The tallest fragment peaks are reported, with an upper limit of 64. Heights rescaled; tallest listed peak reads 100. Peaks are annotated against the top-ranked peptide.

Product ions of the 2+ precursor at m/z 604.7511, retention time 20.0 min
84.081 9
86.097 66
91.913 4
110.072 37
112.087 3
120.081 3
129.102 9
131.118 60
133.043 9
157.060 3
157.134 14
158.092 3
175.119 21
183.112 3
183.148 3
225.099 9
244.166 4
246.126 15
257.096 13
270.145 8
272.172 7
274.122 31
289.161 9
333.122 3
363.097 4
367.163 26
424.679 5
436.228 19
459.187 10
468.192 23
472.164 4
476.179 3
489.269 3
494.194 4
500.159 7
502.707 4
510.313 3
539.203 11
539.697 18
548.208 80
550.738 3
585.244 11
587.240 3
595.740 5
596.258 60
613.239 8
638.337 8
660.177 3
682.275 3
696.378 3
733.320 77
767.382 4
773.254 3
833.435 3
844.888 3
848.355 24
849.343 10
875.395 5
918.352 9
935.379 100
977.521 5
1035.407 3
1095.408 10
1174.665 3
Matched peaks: 175.119 y1, 289.161 y2, 436.228 y3, 596.258 y4, 733.320 y5, 367.163 y5^2+, 424.679 y6^2+, 935.379 y7, 468.192 y7^2+, 1095.408 y8, 548.208 y8^2+, 274.122 b2, 476.179 b4, 613.239 b5, 158.092 y1-NH3, 918.352 y7-NH3, 459.187 y7-H2O^2+, 539.203 y8-H2O^2+, 539.697 y8-NH3^2+, 246.126 a2, 585.244 a5, 595.740 p-H2O^2+, 363.097 internal C[Carbamidomethyl]SD, 500.159 internal C[Carbamidomethyl]SDH, 86.097 immonium L/I, 110.072 immonium H, 112.087 immonium R-NH3, 120.081 immonium F, 133.043 immonium C(cam)
Top candidate: LC[Carbamidomethyl]SDHC[Carbamidomethyl]FNR (high, 99%)
Modifications: carbamidomethylation on C2 and carbamidomethylation on C6
Precursor mass error: +1.1 ppm
Share of listed intensity explained: 73%
Cleavages seen: 8 of 8
Protein match: Zinc finger MYM-type protein 2 (ZMYM2, Q9UBW7)
Organism: Homo sapiens
Residues whose order the peaks leave open: none

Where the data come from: Species sampled: Homo sapiens. Sample details: strain: U2OS; treatment: hydroxyurea; time: 2 h; extract: His10-SUMO-2 conjugate purification (denaturing). Digestion of the proteins employed trypsin. Peptides were fragmented with HCD.